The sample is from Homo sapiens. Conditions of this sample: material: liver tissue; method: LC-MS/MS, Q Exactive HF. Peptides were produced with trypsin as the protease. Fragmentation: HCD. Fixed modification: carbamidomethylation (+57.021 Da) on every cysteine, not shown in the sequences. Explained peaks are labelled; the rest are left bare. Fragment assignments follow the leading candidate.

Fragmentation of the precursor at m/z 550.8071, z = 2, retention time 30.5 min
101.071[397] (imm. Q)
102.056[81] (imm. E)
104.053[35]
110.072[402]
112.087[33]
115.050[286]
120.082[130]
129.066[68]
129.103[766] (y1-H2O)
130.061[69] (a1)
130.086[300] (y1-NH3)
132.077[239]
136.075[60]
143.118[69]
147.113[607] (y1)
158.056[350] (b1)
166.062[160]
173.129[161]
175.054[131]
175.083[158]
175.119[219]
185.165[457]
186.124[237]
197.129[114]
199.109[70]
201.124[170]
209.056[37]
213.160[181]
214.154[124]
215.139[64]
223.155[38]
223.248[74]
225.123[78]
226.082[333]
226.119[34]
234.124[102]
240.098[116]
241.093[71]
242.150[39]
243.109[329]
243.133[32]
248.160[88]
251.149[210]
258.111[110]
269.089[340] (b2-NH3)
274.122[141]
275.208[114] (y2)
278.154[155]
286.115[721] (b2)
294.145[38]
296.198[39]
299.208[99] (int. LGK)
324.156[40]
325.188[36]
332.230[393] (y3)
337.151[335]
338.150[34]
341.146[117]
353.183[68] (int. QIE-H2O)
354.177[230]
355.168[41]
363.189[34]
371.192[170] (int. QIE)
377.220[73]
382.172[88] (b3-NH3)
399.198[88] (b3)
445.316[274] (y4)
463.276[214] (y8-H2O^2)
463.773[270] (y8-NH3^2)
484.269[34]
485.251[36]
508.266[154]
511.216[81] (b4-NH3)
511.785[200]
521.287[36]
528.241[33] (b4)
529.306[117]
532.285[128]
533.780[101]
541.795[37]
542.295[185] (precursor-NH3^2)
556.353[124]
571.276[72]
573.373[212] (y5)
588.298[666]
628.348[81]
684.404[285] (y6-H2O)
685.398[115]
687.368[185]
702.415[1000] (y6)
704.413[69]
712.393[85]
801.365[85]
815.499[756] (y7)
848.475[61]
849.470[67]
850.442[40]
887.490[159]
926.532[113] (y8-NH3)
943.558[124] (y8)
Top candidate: [Carbamyl]-NQIEQLGKK
Certainty: firm, 99%
Other contenders: none in contention
Calculated monoisotopic mass: 1099.5986 Da
Mass error: +1.0 ppm
Share of listed intensity explained: 47%
Bonds covered: 8 of 8
Protein: Alpha-aminoadipic semialdehyde synthase, mitochondrial (AASS, Q9UDR5)
Neutral mass: 1099.600 Da